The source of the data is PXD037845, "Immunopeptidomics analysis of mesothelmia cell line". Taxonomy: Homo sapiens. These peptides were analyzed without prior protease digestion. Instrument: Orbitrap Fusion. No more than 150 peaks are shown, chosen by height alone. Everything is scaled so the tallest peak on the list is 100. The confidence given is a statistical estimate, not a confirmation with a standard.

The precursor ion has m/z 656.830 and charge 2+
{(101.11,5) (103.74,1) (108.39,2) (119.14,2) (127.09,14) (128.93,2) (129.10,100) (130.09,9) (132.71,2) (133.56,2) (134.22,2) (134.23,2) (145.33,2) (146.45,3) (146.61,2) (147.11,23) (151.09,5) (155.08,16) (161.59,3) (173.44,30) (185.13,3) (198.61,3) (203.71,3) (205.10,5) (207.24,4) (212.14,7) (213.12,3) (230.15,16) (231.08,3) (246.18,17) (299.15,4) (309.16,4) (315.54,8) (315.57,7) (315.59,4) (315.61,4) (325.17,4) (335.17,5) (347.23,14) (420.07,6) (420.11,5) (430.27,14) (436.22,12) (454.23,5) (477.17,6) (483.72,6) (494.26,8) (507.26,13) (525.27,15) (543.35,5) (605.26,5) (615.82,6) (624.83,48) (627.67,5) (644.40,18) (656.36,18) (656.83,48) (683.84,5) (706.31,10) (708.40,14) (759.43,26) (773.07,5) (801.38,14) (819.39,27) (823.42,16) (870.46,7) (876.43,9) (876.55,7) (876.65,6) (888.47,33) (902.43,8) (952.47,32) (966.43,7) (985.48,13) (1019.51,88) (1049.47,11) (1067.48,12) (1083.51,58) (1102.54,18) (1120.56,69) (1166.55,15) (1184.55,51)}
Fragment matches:
- 147.11: y(1)
- 246.18: y(2)
- 347.23: y(3)
- 494.26: y(4)
- 708.40: y(6)
- 823.42: y(7)
- 952.47: y(8)
- 1083.51: y(9)
- 1184.55: y(10)
- 230.15: b(2)
- 605.26: b(5)
- 706.31: b(6)
- 819.39: b(7)
- 966.43: b(8)
- 483.72: b(8)^2
- 1067.48: b(9)
- 1166.55: b(10)
- 129.10: y(1)-H2O
- 130.09: y(1)-NH3
- 430.27: y(4)-CH4SO
- 543.35: y(5)-CH4SO
- 644.40: y(6)-CH4SO
- 759.43: y(7)-CH4SO
- 888.47: y(8)-CH4SO
- 1019.51: y(9)-CH4SO
- 1120.56: y(10)-CH4SO
- 212.14: b(2)-H2O
- 213.12: b(2)-NH3
- 801.38: b(7)-H2O
- 902.43: b(8)-CH4SO
- 1049.47: b(9)-H2O
- 1102.54: b(10)-CH4SO
- 101.11: a(1)
- 624.83: prec-CH4SO^2
- 656.83: prec^2
- 477.17: internal-TMED
Matches: {"KTMEDTLM[+15.9949]TVK": "99%"}
Formula: C54H97N13O20S2; Calculated mass: 1311.6414 Da; Explained intensity: 75%; Backbone bonds with an ion: 10 of 10; Organism: Homo sapiens; Neutral mass: 1311.645 Da; Residues the ladder does not order: none